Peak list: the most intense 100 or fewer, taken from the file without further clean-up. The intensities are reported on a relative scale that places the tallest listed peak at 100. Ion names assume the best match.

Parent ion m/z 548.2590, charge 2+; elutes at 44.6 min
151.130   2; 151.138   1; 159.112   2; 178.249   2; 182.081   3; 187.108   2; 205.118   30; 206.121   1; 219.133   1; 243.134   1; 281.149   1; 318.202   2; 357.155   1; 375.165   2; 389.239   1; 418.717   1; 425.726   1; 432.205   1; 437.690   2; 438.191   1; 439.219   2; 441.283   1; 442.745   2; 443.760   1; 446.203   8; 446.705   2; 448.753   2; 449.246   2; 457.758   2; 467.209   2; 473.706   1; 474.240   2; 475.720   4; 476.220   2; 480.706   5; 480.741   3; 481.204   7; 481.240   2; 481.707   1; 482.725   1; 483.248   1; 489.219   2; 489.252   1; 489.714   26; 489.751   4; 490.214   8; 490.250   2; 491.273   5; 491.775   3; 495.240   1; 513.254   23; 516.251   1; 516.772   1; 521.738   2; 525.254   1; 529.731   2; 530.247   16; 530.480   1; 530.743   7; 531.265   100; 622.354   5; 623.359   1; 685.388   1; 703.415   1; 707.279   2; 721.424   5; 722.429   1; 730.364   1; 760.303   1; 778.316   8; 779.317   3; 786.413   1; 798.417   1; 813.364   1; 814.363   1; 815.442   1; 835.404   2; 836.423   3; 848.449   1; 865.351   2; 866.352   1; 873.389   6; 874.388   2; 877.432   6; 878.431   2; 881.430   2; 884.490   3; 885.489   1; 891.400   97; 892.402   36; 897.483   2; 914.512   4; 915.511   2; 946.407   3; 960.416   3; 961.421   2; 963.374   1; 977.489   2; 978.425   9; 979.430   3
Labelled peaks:
- y2-H2O, 187.108
- y2, 205.118
- y2 13C, 206.121
- y3, 318.202
- y4, 389.239
- b7-NH3++, 437.690
- b7-NH3++ 13C, 438.191
- b7++, 446.203
- b7++ 13C, 446.705
- b8-NH3++, 481.204
- b8-NH3++ 13C, 481.707
- b5, 707.279
- b6-H2O, 760.303
- b6, 778.316
- b6 13C, 779.317
- b7-H2O, 873.389
- b7-H2O 13C, 874.388
- b7, 891.400
- b7 13C, 892.402
- b8-H2O, 960.416
- b8-H2O 13C, 961.421
- b8, 978.425
- b8 13C, 979.430
Peptide matches:
* EHYYNAISV (99%)
Modifications: none | Molecular formula: C50H70N12O16 | Theoretical neutral mass: 1094.5033 Da | Bonds covered: 4 of 8 | Taxon: Homo sapiens | Measured neutral mass: 1094.503 Da | Order not fixed by the main ion series: E1-N5
Another precursor seems to contribute: NPYVKVNVY, 2+, precursor 548.29. Ions: y1 182.081, y2 281.149, b3 375.165, y5 622.354, y6 721.424, b7 815.442, y7 884.490, b8 914.512

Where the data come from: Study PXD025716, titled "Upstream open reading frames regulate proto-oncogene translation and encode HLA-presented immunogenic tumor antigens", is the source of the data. Origin (species): Homo sapiens. The sample: material: CD34-enriched hematopoietic progenitor cells from mobilized blood; clinical group: benign (no hematological malignancy); extract: HLA class I peptides (W6/32 immunoaffinity); method: nano-LC-MS/MS, Orbitrap Fusion Lumos, CID, positive. No protease was used to prepare these peptides. Precursor fragmentation: CID.